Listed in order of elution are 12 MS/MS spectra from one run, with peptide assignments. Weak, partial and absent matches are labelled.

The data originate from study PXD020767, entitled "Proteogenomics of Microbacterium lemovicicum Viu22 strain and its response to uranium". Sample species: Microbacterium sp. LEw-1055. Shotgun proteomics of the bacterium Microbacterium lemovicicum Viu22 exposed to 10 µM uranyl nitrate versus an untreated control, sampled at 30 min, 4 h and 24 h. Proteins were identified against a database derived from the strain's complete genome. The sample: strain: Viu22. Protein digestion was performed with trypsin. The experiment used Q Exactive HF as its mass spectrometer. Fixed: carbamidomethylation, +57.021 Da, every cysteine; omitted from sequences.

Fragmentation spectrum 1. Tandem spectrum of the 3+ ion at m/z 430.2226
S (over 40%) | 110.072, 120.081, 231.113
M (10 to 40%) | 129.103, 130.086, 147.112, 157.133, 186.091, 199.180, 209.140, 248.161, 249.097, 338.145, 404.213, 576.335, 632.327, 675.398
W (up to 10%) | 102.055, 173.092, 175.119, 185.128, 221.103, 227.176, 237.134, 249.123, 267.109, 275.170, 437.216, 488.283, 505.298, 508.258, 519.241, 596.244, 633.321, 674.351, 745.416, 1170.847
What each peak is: y1 +K 147.112 | y2 +T 248.161 | y5 +GSL 505.298 | y6 +A 576.335 | y7 +V 675.398 | y1-H2O 129.103 | y1-NH3 130.086 | b5-H2O 596.244 | a1 102.055 | a2 249.123 | int HV-CO 209.140 | int HV 237.134 | int EH-H2O 249.097 | int EH 267.109 | int AEH 338.145 | int AEHV 437.216 | Imm-H 110.072 | Imm-F 120.081
Candidates, best first:
* EFAEHVAGSLTK | good, 90%
Probably co-isolated: LLIDEGAK/2 at m/z 429.75, with b2 227.176 | y3 275.170 | y4 404.213 | y5 519.241 | y6 632.327

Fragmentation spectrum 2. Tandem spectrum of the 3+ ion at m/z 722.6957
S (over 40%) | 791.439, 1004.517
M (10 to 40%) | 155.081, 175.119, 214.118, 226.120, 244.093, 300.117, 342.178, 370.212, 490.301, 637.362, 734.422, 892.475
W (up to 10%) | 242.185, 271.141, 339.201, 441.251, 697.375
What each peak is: y1 +R 175.119 | y4 +TLT 490.301 | y5 +F 637.362 | y6 +P 734.422 | y7 +G 791.439 | y8 +T 892.475 | b3 +AGD 244.093 | int GP 155.081 | int LK 242.185
Candidates, best first:
* AGDTTDLKTAENGTGPFTLTR | good, 90%

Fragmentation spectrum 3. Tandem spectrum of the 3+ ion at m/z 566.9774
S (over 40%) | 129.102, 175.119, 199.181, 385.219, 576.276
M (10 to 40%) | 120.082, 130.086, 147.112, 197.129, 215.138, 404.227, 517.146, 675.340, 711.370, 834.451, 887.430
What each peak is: y1 +R 175.119 | y3 +QT 404.227 | y5 +GD 576.276 | y6 +V 675.340 | b3 +RLD 385.219 | b6 +PTQ 711.370
Candidates, best first:
* RLDPTQLSLVGDQTR | good, 90%

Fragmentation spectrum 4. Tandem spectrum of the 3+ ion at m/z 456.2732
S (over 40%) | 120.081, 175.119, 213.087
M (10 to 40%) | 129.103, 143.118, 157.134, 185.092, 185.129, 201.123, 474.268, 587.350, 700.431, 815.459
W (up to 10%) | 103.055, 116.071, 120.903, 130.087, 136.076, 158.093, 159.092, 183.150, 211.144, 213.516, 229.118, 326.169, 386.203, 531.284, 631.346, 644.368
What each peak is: y1 +R 175.119 | y4 +VQE 531.284 | y5 +L 644.368 | b2 +AL 185.129 | y1-NH3 158.093 | a2 157.134
Candidates, best first:
* ALIAVSAPLVQER | good, 90%

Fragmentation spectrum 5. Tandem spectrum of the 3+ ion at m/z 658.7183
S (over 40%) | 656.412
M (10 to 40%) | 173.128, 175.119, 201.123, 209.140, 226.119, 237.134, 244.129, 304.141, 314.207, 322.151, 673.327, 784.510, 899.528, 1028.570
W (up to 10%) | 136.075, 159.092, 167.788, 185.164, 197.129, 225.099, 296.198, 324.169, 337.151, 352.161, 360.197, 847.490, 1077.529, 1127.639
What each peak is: y1 +R 175.119 | y6 656.412 | y7 +K 784.510 | y8 +D 899.528 | y9 +E 1028.570 | y10 +V 1127.639 | b3 +PSH 322.151 | b8 847.490 | b3-H2O 304.141 | int LS-CO 173.128 | int LS 201.123 | int HV-CO 209.140 | int SH 225.099 | int HV 237.134 | int DK 244.129 | int LSL-H2O 296.198 | int LSL 314.207 | int SHV 324.169
Candidates, best first:
* PSHVLSLLVEDKPGLLTR | good, 90%

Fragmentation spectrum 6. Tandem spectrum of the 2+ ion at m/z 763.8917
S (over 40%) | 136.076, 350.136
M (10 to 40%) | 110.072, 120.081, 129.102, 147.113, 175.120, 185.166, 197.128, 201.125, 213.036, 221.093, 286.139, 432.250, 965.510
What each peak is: y1 +K 147.113 | y4 +GVE 432.250 | y9 965.510 | b2 +YG 221.093 | b3 +E 350.136 | y1-H2O 129.102 | int GEV 286.139 | Imm-Y 136.076
Candidates, best first:
* YGEVIDAYLAGVEK | good, 90%

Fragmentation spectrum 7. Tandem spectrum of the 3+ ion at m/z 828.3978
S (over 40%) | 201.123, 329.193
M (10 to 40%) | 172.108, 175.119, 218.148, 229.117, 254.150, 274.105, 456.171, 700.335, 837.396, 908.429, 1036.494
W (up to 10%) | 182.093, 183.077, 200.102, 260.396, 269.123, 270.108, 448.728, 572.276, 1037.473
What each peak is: y1 +R 175.119 | y3 +GP 329.193 | y5 +QD 572.276 | y6 +Q 700.335 | y7 +H 837.396 | y8 +A 908.429 | y9 +Q 1036.494 | b2 +QA 200.102 | b2-H2O 182.093 | b2-NH3 183.077 | b3-H2O 269.123 | b3-NH3 270.108 | b5-NH3 456.171 | a2 172.108 | int SL 201.123 | int DL 229.117 | int SAD 274.105
Candidates, best first:
* QASADLASLFEQWQAHQQDGPR | good, 90%

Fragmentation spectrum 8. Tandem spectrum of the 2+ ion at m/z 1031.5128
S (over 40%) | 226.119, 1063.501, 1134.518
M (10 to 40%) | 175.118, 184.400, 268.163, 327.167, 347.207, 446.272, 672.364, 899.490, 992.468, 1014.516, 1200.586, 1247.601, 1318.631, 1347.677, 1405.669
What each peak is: y1 +R 175.118 | y4 +GLT 446.272 | y6 +PE 672.364 | y8 +VQ 899.490 | y9 +D 1014.516 | y10 +W 1200.586 | y11 +F 1347.677 | b3 +GLP 268.163 | int PQT 327.167
Candidates, best first:
* GLPQTSMFWDVQPEGLTR | good, 90%

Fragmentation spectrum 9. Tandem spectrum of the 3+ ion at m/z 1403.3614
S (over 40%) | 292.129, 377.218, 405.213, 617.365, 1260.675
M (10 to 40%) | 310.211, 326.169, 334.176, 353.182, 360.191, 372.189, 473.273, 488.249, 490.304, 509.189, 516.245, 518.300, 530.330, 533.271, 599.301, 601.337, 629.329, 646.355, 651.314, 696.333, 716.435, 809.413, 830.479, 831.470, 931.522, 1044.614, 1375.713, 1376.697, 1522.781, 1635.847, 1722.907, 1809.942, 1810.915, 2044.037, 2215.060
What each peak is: y5 530.330 | y6 +S 617.365 | y7 +V 716.435 | y8 +N 830.479 | y9 +T 931.522 | y10 +L 1044.614 | y12 +SE 1260.675 | y13 +D 1375.713 | y14 +F 1522.781 | y15 +I 1635.847 | y16 +S 1722.907 | y17 +S 1809.942 | y19 +PH 2044.037 | y21 +GN 2215.060 | b4 405.213 | b5 +L 518.300 | b6 +Q 646.355 | b7 +Y 809.413 | b6-NH3 629.329 | a4 377.218 | a5 490.304 | int QY 292.129 | int PIV 310.211 | int DPI 326.169 | int GYL 334.176 | int SGNL 372.189 | int YTED 509.189 | int PIVSSD 599.301
Candidates, best first:
* LAGYLQYTEDPIVSSDIQGNPHSSIFDSELTNVSGNLVK | good, 90%

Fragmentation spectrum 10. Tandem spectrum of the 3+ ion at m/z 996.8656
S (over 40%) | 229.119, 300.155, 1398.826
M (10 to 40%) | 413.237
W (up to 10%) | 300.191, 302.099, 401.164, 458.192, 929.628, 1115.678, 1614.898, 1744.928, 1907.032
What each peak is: y8 929.628 | y10 +AD 1115.678 | y13 +PSV 1398.826 | y15 +TD 1614.898 | y17 +YE 1907.032 | b2 +DI 229.119 | b3 +A 300.155 | b4 +L 413.237 | int DAD 302.099 | int VDAD 401.164
Candidates, best first:
* DIALIGVDADVYETDPSVADLLLTSVRK | good, 90%

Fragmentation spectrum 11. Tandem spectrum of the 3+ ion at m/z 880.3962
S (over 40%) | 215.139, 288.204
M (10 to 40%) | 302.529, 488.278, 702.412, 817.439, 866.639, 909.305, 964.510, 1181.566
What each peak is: y2 +LR 288.204 | y4 +AE 488.278 | y6 +TI 702.412 | y7 +D 817.439 | y8 +F 964.510 | a2 215.139
Candidates, best first:
* ELPEPDDDFAQMASEFDTIAELR | tentative, 60%

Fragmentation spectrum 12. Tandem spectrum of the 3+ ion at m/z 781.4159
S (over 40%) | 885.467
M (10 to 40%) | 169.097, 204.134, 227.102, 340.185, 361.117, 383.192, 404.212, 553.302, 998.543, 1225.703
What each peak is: y2 +GK 204.134 | y4 +AE 404.212 | y9 885.467 | y10 +L 998.543 | b3 +MND 361.117 | int PA 169.097 | int PE 227.102 | int IPE 340.185 | int PAVD 383.192
Candidates, best first:
* MNDFASIPELILLPAVDVAEGK | tentative, 60%